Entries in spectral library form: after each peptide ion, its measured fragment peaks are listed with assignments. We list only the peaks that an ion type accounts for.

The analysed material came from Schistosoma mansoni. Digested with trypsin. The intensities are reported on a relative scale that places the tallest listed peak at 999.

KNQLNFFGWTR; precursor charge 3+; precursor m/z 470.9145
pk 101.071 68 immonium Q
pk 120.081 999 immonium F
pk 175.119 308 y1
pk 259.140 112 y2-NH3
pk 276.166 47 y2
pk 353.188 19 b3-H2O
pk 354.178 19 b3-NH3
pk 371.204 71 b3
pk 462.245 36 y3
pk 467.256 17 b4-NH3
pk 519.266 365 y4
pk 581.300 43 b5-NH3
pk 598.332 26 b5
pk 666.335 126 y5
pk 728.375 15 b6-NH3
pk 745.397 17 b6
pk 813.403 29 y6
Certainty: secure

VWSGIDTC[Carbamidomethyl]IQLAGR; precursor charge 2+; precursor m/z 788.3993
pk 175.119 873 y1
pk 258.159 176 a2
pk 286.155 234 b2
pk 303.177 127 y3
pk 544.324 185 y5
pk 918.483 337 y8
pk 1033.502 604 y9
pk 1146.592 113 y10
pk 1203.622 211 y11
pk 1255.602 183 b11-H2O
pk 1290.643 999 y12
Certainty: secure

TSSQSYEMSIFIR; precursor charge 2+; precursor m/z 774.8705
pk 120.081 939 immonium F
pk 136.076 994 immonium Y
pk 171.077 276 b2-H2O
pk 175.119 999 y1
pk 189.087 219 b2
pk 288.203 149 y2
pk 380.147 129 int SYE
pk 435.270 177 y3
pk 748.431 280 y6-H2O
pk 766.431 458 y6
pk 895.462 713 y7
pk 1058.538 535 y8
pk 1145.572 745 y9
Certainty: secure